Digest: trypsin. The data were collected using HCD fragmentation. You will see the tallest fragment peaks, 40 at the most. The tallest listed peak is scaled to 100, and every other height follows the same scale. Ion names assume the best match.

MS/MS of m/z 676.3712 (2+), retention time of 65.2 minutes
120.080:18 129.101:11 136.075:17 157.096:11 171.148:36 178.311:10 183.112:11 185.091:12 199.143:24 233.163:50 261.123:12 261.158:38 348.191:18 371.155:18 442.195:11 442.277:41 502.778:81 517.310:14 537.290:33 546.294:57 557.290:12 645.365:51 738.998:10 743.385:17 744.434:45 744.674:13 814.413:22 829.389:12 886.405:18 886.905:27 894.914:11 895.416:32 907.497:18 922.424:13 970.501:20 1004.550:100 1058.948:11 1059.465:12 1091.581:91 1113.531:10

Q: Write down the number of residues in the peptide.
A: 12 residues.

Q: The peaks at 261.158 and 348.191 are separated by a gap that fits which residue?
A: Peak-to-peak difference 87.033; matches serine (S), residue mass 87.032.

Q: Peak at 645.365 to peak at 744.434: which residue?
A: That is a gap of 99.069, so it matches valine (V) (residue mass 99.068).

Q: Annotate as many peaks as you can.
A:
mz,ion
517.31,y(5)
645.37,y(6)
744.43,y(7)
907.50,y(8)
1004.55,y(9)
502.78,y(9)(2+)
1091.58,y(10)
546.29,y(10)(2+)
261.16,b(2)
348.19,b(3)
537.29,y(10)-H2O(2+)
233.16,a(2)
157.10,internal SP-CO
185.09,internal SP
261.12,internal PY
120.08,F immonium
136.08,Y immonium

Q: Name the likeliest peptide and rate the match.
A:
#1 LFSPYVQTALGR (0.99)
Probably mixed in: IAEHTNYVQGVAWDPLGR [z=3] - y(4) 442.28, y(6) 743.39, y(7) 814.41, y(9) 970.50, b(10) 1113.53